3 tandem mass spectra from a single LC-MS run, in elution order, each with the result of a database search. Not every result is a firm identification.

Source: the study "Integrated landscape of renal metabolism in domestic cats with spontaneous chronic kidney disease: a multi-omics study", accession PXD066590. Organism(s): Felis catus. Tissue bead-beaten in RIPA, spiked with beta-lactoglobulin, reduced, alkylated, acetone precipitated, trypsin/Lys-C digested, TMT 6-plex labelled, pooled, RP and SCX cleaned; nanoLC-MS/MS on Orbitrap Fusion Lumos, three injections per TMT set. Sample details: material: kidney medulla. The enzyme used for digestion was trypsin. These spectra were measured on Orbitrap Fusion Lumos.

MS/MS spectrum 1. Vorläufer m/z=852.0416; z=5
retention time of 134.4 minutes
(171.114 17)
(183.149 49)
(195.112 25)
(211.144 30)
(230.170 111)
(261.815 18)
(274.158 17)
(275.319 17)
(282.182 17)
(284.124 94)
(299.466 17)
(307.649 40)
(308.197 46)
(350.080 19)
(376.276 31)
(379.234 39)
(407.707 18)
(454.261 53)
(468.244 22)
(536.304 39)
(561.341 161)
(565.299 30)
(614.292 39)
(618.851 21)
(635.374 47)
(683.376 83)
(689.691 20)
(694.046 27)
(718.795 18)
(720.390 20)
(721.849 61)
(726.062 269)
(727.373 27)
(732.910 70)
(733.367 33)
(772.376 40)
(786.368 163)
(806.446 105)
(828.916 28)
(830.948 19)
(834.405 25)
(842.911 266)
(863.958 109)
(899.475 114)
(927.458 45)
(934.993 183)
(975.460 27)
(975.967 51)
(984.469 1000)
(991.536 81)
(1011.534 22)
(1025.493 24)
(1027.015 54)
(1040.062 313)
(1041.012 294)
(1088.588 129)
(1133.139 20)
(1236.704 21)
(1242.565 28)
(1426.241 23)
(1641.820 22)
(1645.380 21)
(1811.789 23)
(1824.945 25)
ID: [TMT6plex]-SHC[Carbamidomethyl]ISEVERDELPADLPPLAADFVEDK[TMT6plex]EVC[Carbamidomethyl]K[TMT6plex] - more likely than not, 75%
Assignments: 984.469 = b15 2+, 1040.062 = y14 2+, 1041.012 = b16 2+, 726.062 = y15 3+, 842.911 = b12 2+, 934.993 = y12 2+, 786.368 = b11 2+, 561.341 = y5 2+, 1088.588 = y15 2+, 899.475 = y11 2+, 230.170 = intact tag, 863.958 = y10 2+, 806.446 = y9 2+, 284.124 = int(PAD), 683.376 = y7 2+, 991.536 = y13 2+, 732.910 = y8 2+, 721.849 = b10 2+, 454.261 = b2, 975.967 = b15-H2O 2+ iso1, 183.149 = int(LP-CO), 635.374 = y3, 308.197 = int(LPP), 307.649 = b3 2+, 379.234 = int(PPLA), 614.292 = b3, 536.304 = y2, 376.276 = y1, 565.299 = int(PPLAAD), 211.144 = int(LP), 727.373 = b4, 975.460 = b15-H2O 2+, 195.112 = int(PP), 834.405 = b12-NH3 2+, 468.244 = int(PLAAD), 1236.704 = y6, 618.851 = y6 2+, 407.707 = b5 2+, 282.182 = int(LPA)

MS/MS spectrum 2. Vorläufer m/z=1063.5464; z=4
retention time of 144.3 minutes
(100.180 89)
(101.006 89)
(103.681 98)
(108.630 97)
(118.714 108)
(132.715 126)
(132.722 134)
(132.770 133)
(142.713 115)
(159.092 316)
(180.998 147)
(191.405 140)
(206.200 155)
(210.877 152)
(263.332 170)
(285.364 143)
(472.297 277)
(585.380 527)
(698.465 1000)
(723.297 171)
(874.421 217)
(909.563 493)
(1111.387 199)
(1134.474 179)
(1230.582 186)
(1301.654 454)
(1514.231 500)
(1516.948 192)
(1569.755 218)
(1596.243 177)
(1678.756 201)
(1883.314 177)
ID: [TMT6plex]-ELLLPNWQGSGSHGLTIAQRDDGVFVQEVMQNSPAAR via the M+1 peak - about even, 60%
Assignments: 698.465 = b4, 585.380 = b3, 1514.231 = y29 2+, 909.563 = b6, 1301.654 = y24 2+, 159.092 = imm. W, 472.297 = b2, 1569.755 = y30-NH3 2+, 874.421 = y8, 1230.582 = y11

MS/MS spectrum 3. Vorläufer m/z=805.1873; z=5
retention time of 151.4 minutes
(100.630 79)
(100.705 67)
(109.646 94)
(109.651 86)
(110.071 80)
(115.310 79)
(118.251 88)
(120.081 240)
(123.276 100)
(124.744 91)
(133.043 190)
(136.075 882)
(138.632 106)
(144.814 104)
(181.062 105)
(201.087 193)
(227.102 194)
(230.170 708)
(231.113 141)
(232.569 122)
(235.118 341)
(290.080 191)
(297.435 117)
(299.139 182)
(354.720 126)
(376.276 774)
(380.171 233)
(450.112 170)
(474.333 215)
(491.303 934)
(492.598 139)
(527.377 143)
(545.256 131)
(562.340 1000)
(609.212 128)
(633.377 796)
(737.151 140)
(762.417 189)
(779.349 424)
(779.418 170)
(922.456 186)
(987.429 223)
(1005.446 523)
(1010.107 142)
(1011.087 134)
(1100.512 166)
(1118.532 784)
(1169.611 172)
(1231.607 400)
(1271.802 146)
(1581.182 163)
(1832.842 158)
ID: HPYFYAPELLYYAEEYK[TMT6plex]GVFTEC[Carbamidomethyl]C[Carbamidomethyl]EAADK[TMT6plex] - highly likely, 90%
Modified residues: a TMT 6/10/11-plex tag on K17, carbamidomethylation on C23, carbamidomethylation on C24 and a TMT 6/10/11-plex tag on K29; Organism: Felis catus
Assignments: 562.340 = y3, 491.303 = y2, 136.075 = imm. Y, 633.377 = y4, 1118.532 = b9, 376.276 = y1, 230.170 = intact tag, 1005.446 = b8, 779.349 = b6, 1231.607 = b10, 235.118 = b2, 120.081 = imm. F, 380.171 = b3-H2O, 987.429 = b8-H2O, 227.102 = int(PE), 201.087 = int(AE), 290.080 = int(EC[Carbamidomethyl]), 133.043 = imm. C(cam), 762.417 = y5, 922.456 = y6, 450.112 = int(EC[Carbamidomethyl]C[Carbamidomethyl]), 779.418 = int(EEYK[TMT6plex]), 1100.512 = b9-H2O, 545.256 = b4, 110.071 = imm. H